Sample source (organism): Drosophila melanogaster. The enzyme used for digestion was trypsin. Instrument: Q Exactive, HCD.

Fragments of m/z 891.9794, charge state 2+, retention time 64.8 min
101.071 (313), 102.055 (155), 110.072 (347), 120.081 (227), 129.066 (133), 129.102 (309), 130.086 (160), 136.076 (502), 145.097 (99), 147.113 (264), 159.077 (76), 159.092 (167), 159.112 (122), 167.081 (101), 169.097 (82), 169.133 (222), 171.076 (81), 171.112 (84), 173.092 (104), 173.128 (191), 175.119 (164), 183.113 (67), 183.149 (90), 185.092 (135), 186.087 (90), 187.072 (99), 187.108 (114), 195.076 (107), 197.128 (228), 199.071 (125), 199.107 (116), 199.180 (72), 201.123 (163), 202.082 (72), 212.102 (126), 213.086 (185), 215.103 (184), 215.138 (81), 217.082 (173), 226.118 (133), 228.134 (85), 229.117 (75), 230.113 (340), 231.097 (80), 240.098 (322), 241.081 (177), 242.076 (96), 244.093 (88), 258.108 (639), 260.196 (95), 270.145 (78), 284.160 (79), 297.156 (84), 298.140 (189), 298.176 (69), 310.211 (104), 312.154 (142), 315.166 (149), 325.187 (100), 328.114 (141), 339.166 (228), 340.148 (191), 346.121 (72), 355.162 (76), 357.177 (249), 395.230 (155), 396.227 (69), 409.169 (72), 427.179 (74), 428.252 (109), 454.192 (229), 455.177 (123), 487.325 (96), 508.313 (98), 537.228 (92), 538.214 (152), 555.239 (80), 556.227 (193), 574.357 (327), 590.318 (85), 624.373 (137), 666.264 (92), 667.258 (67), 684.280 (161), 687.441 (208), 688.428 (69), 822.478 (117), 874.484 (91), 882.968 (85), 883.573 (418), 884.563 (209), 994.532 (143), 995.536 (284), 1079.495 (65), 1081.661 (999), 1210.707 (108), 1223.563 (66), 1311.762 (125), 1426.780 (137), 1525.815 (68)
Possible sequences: {"QEVDTEPTPVLSNLIK": 0.99}
Modifications: none
Mass error: +1.8 ppm
Intensity explained: 62%
Bond coverage: 11 of 15
Taxon: Drosophila melanogaster
Fragment annotation:
y1+ 147.11
y2+ 260.20
y4+ 487.33
y5+ 574.36
y6+ 687.44
y8+ 883.57
y10+ 1081.66
y11+ 1210.71
y12+ 1311.76
y13+ 1426.78
b2+ 258.11
b3+ 357.18
y1-H2O+ 129.10
y1-NH3+ 130.09
b2-H2O+ 240.10
b2-NH3+ 241.08
b3-H2O+ 339.17
b3-NH3+ 340.15
b4-H2O+ 454.19
b4-NH3+ 455.18
b5-H2O+ 555.24
b5-NH3+ 556.23
b6-H2O+ 684.28
b10-NH3+ 1079.50
a1+ 101.07
a2+ 230.11
precursor-H2O++ 882.97
internal PV-CO 169.13
internal PT-CO 171.11
internal LS-CO 173.13
internal LS-H2O 183.11
internal VD-CO 187.11
internal PV 197.13
internal DT-H2O 199.07
internal PT 199.11
internal LS 201.12
internal SN 202.08
internal TE-H2O 213.09
internal VD 215.10
internal DT 217.08
internal NL 228.13
internal EV 229.12
internal TE 231.10
internal LSN-H2O 297.16
internal TPV 298.18
internal PVL 310.21
internal LSN 315.17
internal PTPV 395.23
internal LSNL 428.25
internal PTPVL 508.31
internal PVLSNL 624.37
immonium E 102.06